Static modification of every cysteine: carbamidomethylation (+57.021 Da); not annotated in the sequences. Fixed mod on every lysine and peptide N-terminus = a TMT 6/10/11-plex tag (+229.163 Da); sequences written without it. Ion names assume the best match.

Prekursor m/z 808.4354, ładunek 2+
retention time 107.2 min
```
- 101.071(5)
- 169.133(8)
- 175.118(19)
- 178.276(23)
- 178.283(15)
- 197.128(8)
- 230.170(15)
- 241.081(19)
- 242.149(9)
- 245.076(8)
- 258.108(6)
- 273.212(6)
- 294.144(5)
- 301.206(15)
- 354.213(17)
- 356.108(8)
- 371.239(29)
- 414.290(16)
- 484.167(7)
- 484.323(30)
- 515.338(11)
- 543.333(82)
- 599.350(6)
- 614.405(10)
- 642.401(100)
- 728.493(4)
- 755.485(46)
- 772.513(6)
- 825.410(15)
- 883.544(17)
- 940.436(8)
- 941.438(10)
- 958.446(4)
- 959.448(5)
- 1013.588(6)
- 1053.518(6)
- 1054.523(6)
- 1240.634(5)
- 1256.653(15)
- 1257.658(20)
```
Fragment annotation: [(301.206, "b1 +A"), (414.290, "b2 +L"), (543.333, "b3 +E"), (642.401, "b4 +V"), (755.485, "b5 +L"), (883.544, "b6 +Q"), (1256.653, "b9 +EED"), (273.212, "a1"), (515.338, "a3"), (614.405, "a4"), (242.149, "int(LQ)"), (245.076, "int(ED)"), (258.108, "int(QE)"), (101.071, "Imm-Q"), (230.170, "whole tag"), (1257.658, "b9+i")]
Top candidate: ALEVLQEEDLID
How sure: very high
Alternatives: none in contention
Precursor error: +0.4 ppm; Explained intensity: 58%; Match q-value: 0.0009; Neutral mass: 1614.856 Da; Termini: one end was not made by the enzyme

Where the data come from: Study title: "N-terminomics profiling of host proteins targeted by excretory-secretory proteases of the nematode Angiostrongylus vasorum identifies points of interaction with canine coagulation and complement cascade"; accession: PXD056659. The study covers Canis lupus familiaris and Angiostrongylus vasorum. Sample details: material: plasma (citrate); health: healthy; tmt channels: Angiostrongylus vasorum ESP-treated and PBS control, 5 dogs each; extract: post-polymer N-terminal peptides (TAILS). Protease for the digest: trypsin. Acquired on Orbitrap Fusion Lumos with HCD.